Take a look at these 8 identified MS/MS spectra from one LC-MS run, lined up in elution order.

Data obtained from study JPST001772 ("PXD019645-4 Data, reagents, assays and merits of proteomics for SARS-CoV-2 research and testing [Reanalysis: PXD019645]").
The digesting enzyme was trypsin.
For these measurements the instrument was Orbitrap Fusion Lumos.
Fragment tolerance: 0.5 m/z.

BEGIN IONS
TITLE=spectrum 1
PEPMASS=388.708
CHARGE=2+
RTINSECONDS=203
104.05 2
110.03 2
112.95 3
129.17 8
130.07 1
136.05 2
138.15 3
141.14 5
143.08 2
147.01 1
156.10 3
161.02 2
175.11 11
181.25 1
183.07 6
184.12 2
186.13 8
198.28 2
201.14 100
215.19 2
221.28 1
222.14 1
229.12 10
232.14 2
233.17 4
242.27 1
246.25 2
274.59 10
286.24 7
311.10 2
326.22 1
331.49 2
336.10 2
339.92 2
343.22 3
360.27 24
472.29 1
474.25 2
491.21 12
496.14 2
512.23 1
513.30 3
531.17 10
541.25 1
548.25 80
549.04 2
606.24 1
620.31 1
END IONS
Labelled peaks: {"y1": 175.11, "y3": 360.27, "y4": 491.21, "y5": 548.25, "y5^2": 274.59, "b2": 229.12, "y3-17": 343.22, "a2": 201.14, "M immonium": 104.05}
Possible sequences:
1. DLGMGKR (confidence 0.98)
Molecular formula: C31H57N11O10S
Monoisotopic mass: 775.4011 Da
Explained intensity: 70%
Cleavages seen: 4 of 6
Order not fixed by the main ion series: D1-L2, G5-K6

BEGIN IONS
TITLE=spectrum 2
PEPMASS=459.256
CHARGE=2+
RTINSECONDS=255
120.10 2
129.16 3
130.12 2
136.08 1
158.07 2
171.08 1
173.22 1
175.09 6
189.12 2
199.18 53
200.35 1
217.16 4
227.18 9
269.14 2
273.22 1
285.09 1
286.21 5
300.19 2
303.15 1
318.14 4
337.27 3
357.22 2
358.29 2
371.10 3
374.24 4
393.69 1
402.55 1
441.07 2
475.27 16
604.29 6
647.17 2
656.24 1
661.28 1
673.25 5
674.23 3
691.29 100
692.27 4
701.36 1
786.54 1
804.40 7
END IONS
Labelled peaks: {"y1": 175.09, "y2": 303.15, "y3": 374.24, "y4": 475.27, "y5": 604.29, "y6": 691.29, "y7": 804.40, "b2": 227.18, "y3-17": 357.22, "y6-18": 673.25, "y6-18^2": 337.27, "a2": 199.18, "y6 isotope": 692.27}
Possible sequences:
1. LISETAQR (confidence 0.99)
Molecular formula: C38H68N12O14
Monoisotopic mass: 916.4978 Da
Explained intensity: 81%
Cleavages seen: 7 of 7
Order not fixed by the main ion series: none

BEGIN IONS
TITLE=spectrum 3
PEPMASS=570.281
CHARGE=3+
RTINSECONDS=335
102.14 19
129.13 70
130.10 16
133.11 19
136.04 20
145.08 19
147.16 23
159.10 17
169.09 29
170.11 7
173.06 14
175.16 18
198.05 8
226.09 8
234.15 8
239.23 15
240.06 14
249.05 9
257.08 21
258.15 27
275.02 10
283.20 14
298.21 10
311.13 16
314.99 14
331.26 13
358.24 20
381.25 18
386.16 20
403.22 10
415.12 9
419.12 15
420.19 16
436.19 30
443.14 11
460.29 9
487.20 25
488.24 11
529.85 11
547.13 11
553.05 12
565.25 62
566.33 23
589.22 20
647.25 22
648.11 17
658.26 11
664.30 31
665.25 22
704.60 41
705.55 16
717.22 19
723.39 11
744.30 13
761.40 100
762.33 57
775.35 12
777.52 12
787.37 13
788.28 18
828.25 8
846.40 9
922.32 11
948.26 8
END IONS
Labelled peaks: {"y1": 147.16, "y2": 275.02, "y3": 403.22, "y4": 589.22, "y5": 717.22, "y6": 846.40, "b2": 257.08, "b3": 420.19, "y3-17": 386.16, "y6-18": 828.25, "b2^2 or y1-18": 129.13, "Y immonium": 136.04, "W immonium": 159.10}
Possible sequences:
1. KQYLSENEQWQQK (confidence 0.99)
Molecular formula: C75H113N21O25
Monoisotopic mass: 1707.8216 Da
Explained intensity: 21%
Cleavages seen: 8 of 12
Order not fixed by the main ion series: K1-Q2, L4-N7

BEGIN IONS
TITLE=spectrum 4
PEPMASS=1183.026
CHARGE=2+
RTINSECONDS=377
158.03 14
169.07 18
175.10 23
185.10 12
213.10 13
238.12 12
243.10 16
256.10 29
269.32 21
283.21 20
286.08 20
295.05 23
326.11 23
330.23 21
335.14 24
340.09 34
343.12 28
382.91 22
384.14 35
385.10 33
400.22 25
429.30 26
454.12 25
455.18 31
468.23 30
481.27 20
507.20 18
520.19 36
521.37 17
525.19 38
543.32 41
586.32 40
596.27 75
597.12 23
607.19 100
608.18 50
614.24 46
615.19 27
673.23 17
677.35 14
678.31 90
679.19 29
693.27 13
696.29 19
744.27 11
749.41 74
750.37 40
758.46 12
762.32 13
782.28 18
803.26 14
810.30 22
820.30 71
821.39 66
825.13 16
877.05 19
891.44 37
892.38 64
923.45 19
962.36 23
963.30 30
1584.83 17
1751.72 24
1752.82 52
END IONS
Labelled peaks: {"y1": 175.10, "y2": 335.14, "y4": 520.19, "y5": 607.19, "y6": 678.31, "y7": 749.41, "y8": 820.30, "y9": 891.44, "y10": 962.36, "y19": 1751.72, "b6": 429.30, "b8": 543.32, "b9": 614.24, "b11": 782.28, "y1-17": 158.03, "y8-17": 803.26, "b2-18": 169.07, "b4-18": 283.21, "b5-18": 340.09, "b7-18": 468.23, "b8-18": 525.19, "b9-18": 596.27, "b10-18": 693.27, "a5": 330.23, "a9": 586.32, "y4 isotope": 521.37, "b9-18 isotope": 597.12, "y5 isotope": 608.18, "y6 isotope": 679.19, "y7 isotope": 750.37}
Possible sequences:
1. ADGGGAGGAPASSSSSSVAAAAASGQC[+57.0215]R (confidence 0.90)
Molecular formula: C90H149N33O40S
Monoisotopic mass: 2364.0360 Da
Explained intensity: 57%
Cleavages seen: 13 of 27
Order not fixed by the main ion series: A1-A6, P10-A11, S12-V18, G25-Q26

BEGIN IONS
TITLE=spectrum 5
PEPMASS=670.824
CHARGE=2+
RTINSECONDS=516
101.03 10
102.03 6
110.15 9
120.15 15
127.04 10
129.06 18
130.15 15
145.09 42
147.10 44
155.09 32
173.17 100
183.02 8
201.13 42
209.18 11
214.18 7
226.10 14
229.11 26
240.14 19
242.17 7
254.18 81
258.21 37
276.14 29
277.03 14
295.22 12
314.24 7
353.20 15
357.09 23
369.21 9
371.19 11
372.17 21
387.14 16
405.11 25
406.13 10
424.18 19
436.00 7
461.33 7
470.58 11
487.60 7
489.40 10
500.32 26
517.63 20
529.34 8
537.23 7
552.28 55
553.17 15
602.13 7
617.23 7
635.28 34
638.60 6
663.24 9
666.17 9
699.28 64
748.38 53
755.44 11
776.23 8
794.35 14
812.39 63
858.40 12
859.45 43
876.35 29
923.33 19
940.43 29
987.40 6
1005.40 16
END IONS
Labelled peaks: {"y1": 147.10, "y2": 276.14, "y3": 405.11, "y4": 552.28, "y5": 699.28, "y6": 812.39, "y7": 940.43, "y10^2": 635.28, "b2": 173.17, "b5": 529.34, "y1-18": 129.06, "y3-18": 387.14, "y6-18": 794.35, "b2-18": 155.09, "b3-18": 254.18, "a2": 145.09, "F immonium": 120.15, "y3 isotope": 406.13, "y4 isotope": 553.17}
Possible sequences:
1. ATVEQLM[+15.9949]FEEK (confidence 0.99)
Molecular formula: C58H93N13O21S
Monoisotopic mass: 1339.6330 Da
Explained intensity: 50%
Cleavages seen: 9 of 10
Order not fixed by the main ion series: V3-E4

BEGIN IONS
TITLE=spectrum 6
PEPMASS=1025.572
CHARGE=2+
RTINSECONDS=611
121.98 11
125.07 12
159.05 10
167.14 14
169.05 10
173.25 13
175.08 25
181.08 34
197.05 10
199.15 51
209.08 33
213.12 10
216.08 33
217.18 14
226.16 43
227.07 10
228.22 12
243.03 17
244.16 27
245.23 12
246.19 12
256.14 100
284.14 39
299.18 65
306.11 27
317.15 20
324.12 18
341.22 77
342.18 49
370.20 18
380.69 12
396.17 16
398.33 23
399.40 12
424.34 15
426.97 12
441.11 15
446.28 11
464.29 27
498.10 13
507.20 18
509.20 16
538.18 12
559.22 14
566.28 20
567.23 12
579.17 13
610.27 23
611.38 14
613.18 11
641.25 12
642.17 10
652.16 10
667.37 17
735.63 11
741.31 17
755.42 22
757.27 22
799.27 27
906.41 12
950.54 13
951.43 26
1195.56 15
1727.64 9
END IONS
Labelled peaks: {"y2": 244.16, "y3": 341.22, "y5": 566.28, "y6": 667.37, "y9": 950.54, "b2": 216.08, "b3": 317.15, "b7": 757.27, "y2-18": 226.16, "y3-17": 324.12, "b2-17": 199.15, "b3-18": 299.18, "b4-18": 398.33, "b6-17": 641.25, "b9-18": 951.43}
Possible sequences:
1. SQTVQNVVLMPVSTPKPPK (confidence 0.90)
Molecular formula: C91H156N24O27S
Monoisotopic mass: 2049.1292 Da
Explained intensity: 34%
Cleavages seen: 8 of 18
Order not fixed by the main ion series: S1-Q2, V4-V7, V8-M10, P11-S13, P15-K16, P18-K19

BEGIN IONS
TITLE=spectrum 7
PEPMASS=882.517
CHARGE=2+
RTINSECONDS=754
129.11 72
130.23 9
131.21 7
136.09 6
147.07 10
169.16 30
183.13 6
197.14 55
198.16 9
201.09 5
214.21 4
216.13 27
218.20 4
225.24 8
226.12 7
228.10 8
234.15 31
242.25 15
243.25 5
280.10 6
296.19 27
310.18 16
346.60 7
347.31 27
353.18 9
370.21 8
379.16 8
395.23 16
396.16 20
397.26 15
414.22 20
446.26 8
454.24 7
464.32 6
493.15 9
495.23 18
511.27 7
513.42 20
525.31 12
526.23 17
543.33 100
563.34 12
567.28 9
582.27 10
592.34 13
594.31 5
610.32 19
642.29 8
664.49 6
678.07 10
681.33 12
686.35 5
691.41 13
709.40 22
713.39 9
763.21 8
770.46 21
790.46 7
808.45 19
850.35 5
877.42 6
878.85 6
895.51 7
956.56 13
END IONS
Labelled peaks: {"y1": 147.07, "y2": 234.15, "y3": 347.31, "y4": 446.26, "y5": 543.33, "y6": 642.29, "y7": 713.39, "y8": 770.46, "y10": 956.56, "b4": 414.22, "b5": 511.27, "b6": 610.32, "b7": 709.40, "b8": 808.45, "b9": 895.51, "y1-18": 129.11, "y2-18": 216.13, "y5-18": 525.31, "b4-18": 396.16, "b5-18": 493.15, "b6-18": 592.34, "b7-18": 691.41, "b8-18": 790.46, "b9-18": 877.42, "a6": 582.27, "a7": 681.33, "y5-17 or b11^2": 526.23}
Possible sequences:
1. [-17.0265]-QSSKPVVVSVGAVPVLSK (confidence 0.99)
Molecular formula: C80H138N20O24
Monoisotopic mass: 1763.0193 Da
Explained intensity: 57%
Cleavages seen: 14 of 17
Order not fixed by the main ion series: Q1-K4

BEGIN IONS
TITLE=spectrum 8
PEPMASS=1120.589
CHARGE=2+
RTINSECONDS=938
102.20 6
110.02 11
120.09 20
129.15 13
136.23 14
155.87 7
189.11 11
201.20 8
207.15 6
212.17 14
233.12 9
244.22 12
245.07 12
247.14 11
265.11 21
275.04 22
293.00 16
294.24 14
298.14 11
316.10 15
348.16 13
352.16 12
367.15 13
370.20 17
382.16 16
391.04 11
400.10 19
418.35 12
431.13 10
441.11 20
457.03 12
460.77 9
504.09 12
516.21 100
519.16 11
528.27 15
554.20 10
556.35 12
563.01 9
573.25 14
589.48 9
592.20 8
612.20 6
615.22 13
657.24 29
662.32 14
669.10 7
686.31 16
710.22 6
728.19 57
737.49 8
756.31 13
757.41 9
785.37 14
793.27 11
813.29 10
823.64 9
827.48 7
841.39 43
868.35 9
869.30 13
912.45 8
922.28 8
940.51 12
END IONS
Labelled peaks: {"y5": 516.21, "y6": 615.22, "b3": 400.10, "b4": 457.03, "b5": 528.27, "b6": 657.24, "b8": 841.39, "b9": 940.51, "y1-18": 129.15, "y2-17": 201.20, "b2-18": 245.07, "b3-18": 382.16, "b7-18": 710.22, "b9-18": 922.28, "a9": 912.45, "b7 or y7": 728.19, "H immonium": 110.02}
Possible sequences:
1. FDHGAEAIVPTLFNLVPNSAK (confidence 0.98)
Molecular formula: C103H158N26O30
Monoisotopic mass: 2239.1637 Da
Explained intensity: 41%
Cleavages seen: 8 of 20
Order not fixed by the main ion series: F1-H3, A7-I8, P10-L15, P17-K21